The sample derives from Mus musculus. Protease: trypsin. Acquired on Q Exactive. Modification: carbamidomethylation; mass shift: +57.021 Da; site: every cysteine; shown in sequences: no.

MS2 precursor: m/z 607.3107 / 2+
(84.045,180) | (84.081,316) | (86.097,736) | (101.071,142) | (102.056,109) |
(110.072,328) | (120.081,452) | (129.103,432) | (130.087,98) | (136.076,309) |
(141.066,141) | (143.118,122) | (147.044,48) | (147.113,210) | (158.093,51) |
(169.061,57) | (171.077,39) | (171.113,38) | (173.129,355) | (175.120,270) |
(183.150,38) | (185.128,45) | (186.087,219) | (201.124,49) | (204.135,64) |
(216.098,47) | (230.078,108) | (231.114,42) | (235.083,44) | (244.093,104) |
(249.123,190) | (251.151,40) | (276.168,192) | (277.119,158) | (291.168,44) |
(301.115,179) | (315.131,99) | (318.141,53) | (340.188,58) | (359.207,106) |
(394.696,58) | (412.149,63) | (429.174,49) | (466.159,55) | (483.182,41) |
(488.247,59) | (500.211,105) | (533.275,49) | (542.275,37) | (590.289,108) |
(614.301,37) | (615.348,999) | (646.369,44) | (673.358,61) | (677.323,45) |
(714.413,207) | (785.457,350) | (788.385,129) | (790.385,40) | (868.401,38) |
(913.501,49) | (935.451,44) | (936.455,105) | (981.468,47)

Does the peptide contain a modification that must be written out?
No reportable modification.

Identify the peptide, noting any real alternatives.
ANDQAVPIETR
Match confidence: 0.99

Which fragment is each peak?
- y5, 615.348
- L/I immonium, 86.097
- y7, 785.457
- y1, 175.120
- b2, 186.087
- y6, 714.413
- y2, 276.168
- E-H2O immonium, 84.045
- b3, 301.115
- Q immonium, 101.071
- E immonium, 102.056
- b5, 500.211
- internal-DQA, 315.131
- b4-NH3, 412.149
- internal-PIE, 340.188
- b2-NH3, 169.061
- a2, 158.093
- b4, 429.174
- b5-NH3, 483.182

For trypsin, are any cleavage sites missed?
Zero.

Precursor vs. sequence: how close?
Using the theoretical m/z of 607.3122, one obtains an error of -2.5 ppm.

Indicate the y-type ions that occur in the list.
y1, y2, y5, y6 and y7.

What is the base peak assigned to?
Peak m/z 615.348 -> y5: the last 5 residues (PIETR), charge 1+.